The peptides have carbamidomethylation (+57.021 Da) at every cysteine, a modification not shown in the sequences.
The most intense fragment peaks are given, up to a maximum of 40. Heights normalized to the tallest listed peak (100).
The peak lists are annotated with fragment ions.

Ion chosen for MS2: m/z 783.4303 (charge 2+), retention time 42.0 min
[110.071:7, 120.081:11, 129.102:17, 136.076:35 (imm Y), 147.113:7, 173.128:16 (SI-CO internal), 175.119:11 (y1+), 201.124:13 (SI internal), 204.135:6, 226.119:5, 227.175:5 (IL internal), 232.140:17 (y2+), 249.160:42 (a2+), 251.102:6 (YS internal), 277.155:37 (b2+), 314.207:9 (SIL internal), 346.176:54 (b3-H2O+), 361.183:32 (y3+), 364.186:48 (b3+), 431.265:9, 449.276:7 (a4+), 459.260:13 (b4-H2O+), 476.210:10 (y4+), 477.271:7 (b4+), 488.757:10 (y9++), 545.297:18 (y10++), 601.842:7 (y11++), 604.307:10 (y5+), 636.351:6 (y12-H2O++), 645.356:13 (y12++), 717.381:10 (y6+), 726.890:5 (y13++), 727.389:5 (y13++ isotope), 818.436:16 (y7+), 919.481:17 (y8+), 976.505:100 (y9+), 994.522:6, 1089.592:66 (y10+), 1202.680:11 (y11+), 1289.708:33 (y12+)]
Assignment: LYSILGTTLKDEGR - very high
Molecular formula: C69H116N18O23 | Calculated mass: 1564.8461 Da | Precursor neutral mass: 1564.846 Da

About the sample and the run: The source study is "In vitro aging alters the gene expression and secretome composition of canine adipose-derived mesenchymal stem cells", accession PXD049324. Species: Canis lupus familiaris. Recorded for this sample: strain: adipose-derived mesenchymal stem cells; material: secretome (conditioned culture medium); health: healthy donor; medium: serum-free DMEM low glucose, 48 h; extract: TCA/deoxycholate protein precipitation, trypsin digest. The proteins underwent trypsin digestion. Acquisition instrument: Q Exactive Plus.